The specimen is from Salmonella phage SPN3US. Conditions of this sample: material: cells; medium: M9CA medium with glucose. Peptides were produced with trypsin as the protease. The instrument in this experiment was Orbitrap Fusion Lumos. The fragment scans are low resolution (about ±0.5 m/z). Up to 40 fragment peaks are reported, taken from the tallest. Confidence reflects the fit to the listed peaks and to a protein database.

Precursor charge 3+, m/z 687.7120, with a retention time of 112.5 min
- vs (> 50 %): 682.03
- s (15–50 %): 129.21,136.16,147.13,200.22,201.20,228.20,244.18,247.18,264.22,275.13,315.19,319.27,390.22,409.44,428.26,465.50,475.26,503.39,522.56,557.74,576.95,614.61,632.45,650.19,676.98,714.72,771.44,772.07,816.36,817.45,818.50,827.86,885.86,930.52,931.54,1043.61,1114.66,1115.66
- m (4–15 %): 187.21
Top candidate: KGEILGISGLMGAGRTELMK (strong, 90%)
Formula: C88H157N25O27S2
Calculated monoisotopic mass: 2060.1122 Da
Error: +0.9 ppm
Matched intensity: 35%
Cleavages seen: 7 of 19
Peak identities:
y1-18	129.21
y1	147.13
b3	315.19
b4	428.26
y4-17	503.39
b17(3+)	557.74
b13(2+)	614.61
y12(2+)	632.45
precursor-18(3+)	682.03
b16(2+)	771.44
y7-18	816.36
y16(2+)	817.45